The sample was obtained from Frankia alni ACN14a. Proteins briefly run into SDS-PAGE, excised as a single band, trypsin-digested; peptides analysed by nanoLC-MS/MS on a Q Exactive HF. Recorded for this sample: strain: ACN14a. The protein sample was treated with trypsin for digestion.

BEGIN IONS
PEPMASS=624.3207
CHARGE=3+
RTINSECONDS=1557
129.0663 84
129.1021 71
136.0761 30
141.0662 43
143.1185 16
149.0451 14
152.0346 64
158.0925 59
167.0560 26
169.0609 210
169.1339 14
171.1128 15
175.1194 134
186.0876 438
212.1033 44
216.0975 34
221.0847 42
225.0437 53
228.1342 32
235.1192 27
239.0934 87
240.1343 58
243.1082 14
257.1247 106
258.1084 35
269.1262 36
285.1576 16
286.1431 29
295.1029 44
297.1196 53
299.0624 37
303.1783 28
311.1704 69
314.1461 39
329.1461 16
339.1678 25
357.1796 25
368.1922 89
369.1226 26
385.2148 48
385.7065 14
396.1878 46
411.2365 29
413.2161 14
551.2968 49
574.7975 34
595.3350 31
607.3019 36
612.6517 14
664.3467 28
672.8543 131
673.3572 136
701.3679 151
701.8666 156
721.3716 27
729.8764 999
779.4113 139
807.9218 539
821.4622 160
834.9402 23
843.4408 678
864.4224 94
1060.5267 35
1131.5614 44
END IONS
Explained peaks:
175.1194: y1 +R
303.1783: y2 +Q
551.2968: y4 +TF
864.4224: y7 +PSE
574.7975: y10²⁺ +AGR
672.8543: y12²⁺ +PV
701.3679: y13²⁺ +G
729.8764: y14²⁺ +G
779.4113: y15²⁺ +V
807.9218: y16²⁺ +G
843.4408: y17²⁺ +A
186.0876: b2 +GQ
257.1247: b3 +A
314.1461: b4 +G
413.2161: b5 +V
1060.5267: y9-NH3
1131.5614: y10-NH3
664.3467: y12-NH3²⁺
169.0609: b2-NH3
297.1196: b4-NH3
396.1878: b5-NH3
158.0925: a2
129.0663: int(AG)
143.1185: int(VA-CO)
171.1128: int(VA)
212.1033: int(GGP)
228.1342: int(AGV)
285.1576: int(AGVG)
311.1704: int(VGGP)
673.3572: y12²⁺ isotope
701.8666: y13²⁺ isotope
Top hit: GQAGVGGPVAGRPSETFQR
Assignment confidence: 0.99
Modified residues: none | Calculated monoisotopic mass: 1869.9446 Da | Precursor error: -2.3 ppm | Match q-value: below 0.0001 | From protein: Amidohydrolase-related domain-containing protein (FRAAL3070, Q0RL91) | Measured neutral mass: 1869.940 Da | Residues the ladder does not order: G1-Q2, P8-V9, A10-R12, P13-E15, T16-F17